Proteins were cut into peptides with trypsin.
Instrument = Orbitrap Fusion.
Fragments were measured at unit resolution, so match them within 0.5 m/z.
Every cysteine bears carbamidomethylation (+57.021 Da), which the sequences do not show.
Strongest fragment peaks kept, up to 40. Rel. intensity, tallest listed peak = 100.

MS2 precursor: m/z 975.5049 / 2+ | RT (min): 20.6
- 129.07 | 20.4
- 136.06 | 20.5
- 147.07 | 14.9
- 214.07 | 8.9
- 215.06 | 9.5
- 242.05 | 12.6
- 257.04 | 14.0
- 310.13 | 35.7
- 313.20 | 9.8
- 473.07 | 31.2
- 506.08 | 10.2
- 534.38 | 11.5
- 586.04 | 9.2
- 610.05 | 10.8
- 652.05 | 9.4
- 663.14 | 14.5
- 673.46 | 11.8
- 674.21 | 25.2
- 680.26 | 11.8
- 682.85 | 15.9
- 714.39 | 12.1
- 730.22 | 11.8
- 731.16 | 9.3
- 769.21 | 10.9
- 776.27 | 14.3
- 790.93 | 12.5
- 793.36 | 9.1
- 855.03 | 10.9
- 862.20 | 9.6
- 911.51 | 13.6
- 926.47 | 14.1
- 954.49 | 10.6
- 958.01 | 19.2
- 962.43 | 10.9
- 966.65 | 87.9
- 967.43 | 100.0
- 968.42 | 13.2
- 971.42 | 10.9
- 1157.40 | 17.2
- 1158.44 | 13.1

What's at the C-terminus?
That is lysine (K).

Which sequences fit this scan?
1. QLATHELSVEQQLYYK, probability 99%

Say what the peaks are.
y(1)-H2O: 129.07
immonium Y: 136.06
y(1): 147.07
a(2): 214.07
b(2): 242.05
y(2): 310.13
b(3): 313.20
y(3): 473.07
b(6): 680.26
b(12)(2+): 682.85
y(5): 714.39
b(7)-NH3: 776.27
b(7): 793.36
y(14)(2+): 855.03
y(15)(2+): 911.51
y(7)-NH3: 954.49
b(9)-NH3: 962.43
prec-H2O(2+): 966.65
prec-NH3(2+): 967.43
y(7): 971.42
y(9): 1157.40
y(9) iso1: 1158.44